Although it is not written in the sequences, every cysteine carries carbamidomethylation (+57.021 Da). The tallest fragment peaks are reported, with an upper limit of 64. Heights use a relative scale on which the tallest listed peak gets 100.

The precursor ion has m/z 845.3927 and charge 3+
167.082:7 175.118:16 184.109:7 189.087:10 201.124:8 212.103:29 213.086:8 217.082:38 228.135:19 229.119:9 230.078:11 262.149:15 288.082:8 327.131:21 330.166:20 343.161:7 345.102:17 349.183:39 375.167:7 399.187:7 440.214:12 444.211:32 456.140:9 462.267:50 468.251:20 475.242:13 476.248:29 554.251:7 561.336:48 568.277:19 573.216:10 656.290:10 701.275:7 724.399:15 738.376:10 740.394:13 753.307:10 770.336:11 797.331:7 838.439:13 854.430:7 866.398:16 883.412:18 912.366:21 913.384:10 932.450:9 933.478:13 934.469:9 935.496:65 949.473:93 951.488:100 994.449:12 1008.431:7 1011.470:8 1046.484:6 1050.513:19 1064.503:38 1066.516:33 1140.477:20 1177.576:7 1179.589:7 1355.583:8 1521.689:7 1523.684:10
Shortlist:
1) TDLNPDNLQGGDDLDP(+15.99)NYVLSSR, probability 75%
Precursor neutral mass: 2533.156 Da
Peak annotations: y1 = 175.118 | y2 = 262.149 | y3 = 349.183 | y4 = 462.267 | y5 = 561.336 | y6 = 724.399 | y7 = 838.439 | y8 = 951.488 | y8++ = 476.248 | y9 = 1066.516 | y10 = 1179.589 | y14 = 1523.684 | b2 = 217.082 | b3 = 330.166 | b4 = 444.211 | b6 = 656.290 | b7 = 770.336 | b8 = 883.412 | b9 = 1011.470 | b13 = 1355.583 | y8-H2O = 933.478 | y8-NH3 = 934.469 | b7-NH3 = 753.307 | b8-NH3 = 866.398 | b9-NH3 = 994.449 | a2 = 189.087 | NP-CO internal = 184.109 | LS internal = 201.124 | NP internal = 212.103 | PD internal = 213.086 | LN internal = 228.135 | DL internal = 229.119 | DN internal = 230.078 | GDD internal = 288.082 | NPD internal = 327.131 | DLN internal = 343.161 | GGDD internal = 345.102 | DLNP internal = 440.214 | PDNLQ internal = 568.277

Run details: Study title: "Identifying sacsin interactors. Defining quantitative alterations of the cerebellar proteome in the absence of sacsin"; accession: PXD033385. The study covers Homo sapiens and Mus musculus. Recorded for this sample: strain: C57BL/6; material: cerebellum; genotype: wild type; extract: whole tissue lysate (8 M urea); method: Orbitrap Exploris 480. Digested with trypsin. Spectra were acquired by HCD fragmentation.